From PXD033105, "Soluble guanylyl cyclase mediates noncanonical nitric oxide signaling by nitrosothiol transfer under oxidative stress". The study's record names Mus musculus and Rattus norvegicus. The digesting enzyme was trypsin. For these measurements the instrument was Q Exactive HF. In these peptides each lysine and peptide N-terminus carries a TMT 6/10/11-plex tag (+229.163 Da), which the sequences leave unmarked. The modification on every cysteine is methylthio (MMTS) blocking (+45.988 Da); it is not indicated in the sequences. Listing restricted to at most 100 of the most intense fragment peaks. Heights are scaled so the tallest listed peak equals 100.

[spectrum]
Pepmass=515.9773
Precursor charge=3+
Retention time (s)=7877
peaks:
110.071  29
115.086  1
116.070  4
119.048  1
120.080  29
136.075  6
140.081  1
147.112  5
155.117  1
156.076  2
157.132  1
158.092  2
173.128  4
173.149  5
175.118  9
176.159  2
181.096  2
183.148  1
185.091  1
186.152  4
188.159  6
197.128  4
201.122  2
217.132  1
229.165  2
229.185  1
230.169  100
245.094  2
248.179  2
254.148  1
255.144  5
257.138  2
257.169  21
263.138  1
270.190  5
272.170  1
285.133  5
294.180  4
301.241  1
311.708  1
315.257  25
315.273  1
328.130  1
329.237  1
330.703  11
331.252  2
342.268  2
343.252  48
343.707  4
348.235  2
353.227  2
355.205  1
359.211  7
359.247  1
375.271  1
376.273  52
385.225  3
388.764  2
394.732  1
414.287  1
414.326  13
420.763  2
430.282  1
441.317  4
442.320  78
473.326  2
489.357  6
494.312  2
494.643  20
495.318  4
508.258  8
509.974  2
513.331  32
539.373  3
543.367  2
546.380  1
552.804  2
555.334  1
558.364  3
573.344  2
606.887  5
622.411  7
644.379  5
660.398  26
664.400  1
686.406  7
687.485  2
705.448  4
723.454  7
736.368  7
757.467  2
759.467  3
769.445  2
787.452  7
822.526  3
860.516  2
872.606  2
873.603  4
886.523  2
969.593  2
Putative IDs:
1) LVPM(ox)TVFHK | 99%
Elemental formula: C67[13C]8H122N14[15N]2O16S
Calculated monoisotopic mass: 1544.9155 Da
Precursor mass error: -3.5 ppm
Intensity explained: 75%
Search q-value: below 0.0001
Neutral mass: 1544.910 Da
Fragment matches: 376.273 -> y1, 513.331 -> y2, 257.169 -> y2++, 660.398 -> y3, 330.703 -> y3++, 759.467 -> y4, 860.516 -> y5, 552.804 -> y7++, 343.252 -> b1, 442.320 -> b2, 539.373 -> b3, 686.406 -> b4, 787.452 -> b5, 886.523 -> b6, 359.247 -> y1-NH3, 495.318 -> y2-H2O, 622.411 -> b4-CH4SO, 723.454 -> b5-CH4SO, 769.445 -> b5-H2O, 822.526 -> b6-CH4SO, 969.593 -> b7-CH4SO, 315.257 -> a1, 414.326 -> a2, 494.643 -> precursor-CH4SO+++, 509.974 -> precursor-H2O+++, 173.128 -> internal TV-CO, 197.128 -> internal VP, 201.122 -> internal TV, 245.094 -> internal PM(ox), 257.138 -> internal FH-CO, 285.133 -> internal FH, 110.071 -> imm. H, 120.080 -> imm. F, 230.169 -> whole tag